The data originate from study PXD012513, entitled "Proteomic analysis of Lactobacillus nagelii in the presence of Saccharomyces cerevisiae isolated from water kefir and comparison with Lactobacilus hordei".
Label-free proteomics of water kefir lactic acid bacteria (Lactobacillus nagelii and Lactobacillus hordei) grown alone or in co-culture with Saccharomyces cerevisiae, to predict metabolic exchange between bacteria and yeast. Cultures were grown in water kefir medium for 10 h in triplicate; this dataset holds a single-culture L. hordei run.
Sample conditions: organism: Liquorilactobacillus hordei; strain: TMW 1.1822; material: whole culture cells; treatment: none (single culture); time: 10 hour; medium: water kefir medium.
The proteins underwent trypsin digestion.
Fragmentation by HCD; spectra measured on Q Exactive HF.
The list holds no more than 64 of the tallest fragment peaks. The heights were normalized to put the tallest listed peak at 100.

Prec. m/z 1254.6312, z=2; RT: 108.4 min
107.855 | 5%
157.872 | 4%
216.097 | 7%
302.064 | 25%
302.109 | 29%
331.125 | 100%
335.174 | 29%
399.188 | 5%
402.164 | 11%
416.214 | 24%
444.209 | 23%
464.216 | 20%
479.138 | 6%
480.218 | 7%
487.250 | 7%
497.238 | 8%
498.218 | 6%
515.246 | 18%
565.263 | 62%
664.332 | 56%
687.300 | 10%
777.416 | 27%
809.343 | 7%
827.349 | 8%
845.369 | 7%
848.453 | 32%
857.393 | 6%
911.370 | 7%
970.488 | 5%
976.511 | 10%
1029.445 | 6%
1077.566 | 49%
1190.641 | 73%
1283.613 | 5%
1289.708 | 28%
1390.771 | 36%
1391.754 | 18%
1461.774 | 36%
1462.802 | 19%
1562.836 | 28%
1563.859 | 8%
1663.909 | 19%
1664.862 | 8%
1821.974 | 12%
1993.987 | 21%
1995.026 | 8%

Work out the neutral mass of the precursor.
First m/z − 1.00728, then × 2: 2507.248 Da.

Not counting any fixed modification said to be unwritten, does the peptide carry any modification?
Nope.

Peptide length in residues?
25 amino acid residues.

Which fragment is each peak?
y3+ +GMK	335.17
y4+ +E	464.22
y5+ +T	565.26
y6+ +V	664.33
y7+ +I	777.42
y8+ +A	848.45
y9+ +Q	976.51
y10+ +T	1077.57
y11+ +L	1190.64
y12+ +V	1289.71
y13+ +T	1390.77
y15+ +TA	1562.84
y16+ +T	1663.91
y18+ +GT	1821.97
y20+ +GD	1993.99
b2+ +TN	216.10
b3+ +D	331.13
b4+ +I	444.21
b5+ +A	515.25
b7+ +GD	687.30
b9+ +GT	845.37
b5-H2O+	497.24
b5-NH3+	498.22
b9-H2O+	827.35
b11-H2O+	1029.45
a4+	416.21
a5+	487.25

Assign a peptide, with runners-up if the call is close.
TNDIAGDGTTTATVLTQAIVTEGMK (confidence 99%)

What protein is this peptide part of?
Chaperonin GroEL (groEL, A0A3Q8CLF6, Liquorilactobacillus hordei), residues 80 to 104.

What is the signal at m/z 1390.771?
Assignment for m/z 1390.771: y13+, i.e. the last 13 residues (TVLTQAIVTEGMK), charge 1+.